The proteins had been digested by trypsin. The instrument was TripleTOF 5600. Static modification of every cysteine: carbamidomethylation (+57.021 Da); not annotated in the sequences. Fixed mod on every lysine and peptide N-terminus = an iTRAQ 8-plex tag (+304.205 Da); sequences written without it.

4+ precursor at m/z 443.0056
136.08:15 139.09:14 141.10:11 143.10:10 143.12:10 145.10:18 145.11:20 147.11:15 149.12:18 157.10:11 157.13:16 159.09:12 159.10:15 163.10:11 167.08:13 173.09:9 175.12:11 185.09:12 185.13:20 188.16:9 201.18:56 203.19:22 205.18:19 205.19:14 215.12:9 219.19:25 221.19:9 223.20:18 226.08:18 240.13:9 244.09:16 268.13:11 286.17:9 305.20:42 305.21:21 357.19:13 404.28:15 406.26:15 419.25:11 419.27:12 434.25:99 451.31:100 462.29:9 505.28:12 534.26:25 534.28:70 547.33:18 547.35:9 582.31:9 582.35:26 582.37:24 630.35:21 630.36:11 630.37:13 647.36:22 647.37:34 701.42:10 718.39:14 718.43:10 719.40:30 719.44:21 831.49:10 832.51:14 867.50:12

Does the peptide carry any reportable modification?
No, none.

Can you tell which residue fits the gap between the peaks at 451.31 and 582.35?
The residue matching the gap of 131.04 is methionine (M), residue mass 131.04.

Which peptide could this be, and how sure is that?
NDIAINELMK
Estimated probability: 99%

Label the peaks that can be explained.
| m/z | ion |
|---|---|
| 451.31 | y1 |
| 534.28 | b2 |
| 647.37 | b3 |
| 582.35 | y2 |
| 630.35 | b3-NH3 |
| 305.21 | tag ion |
| 718.39 | b4 |
| 419.25 | b1 |
| 831.49 | b5 |

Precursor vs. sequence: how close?
The calculated m/z is 443.0076, so the error is -4.6 ppm.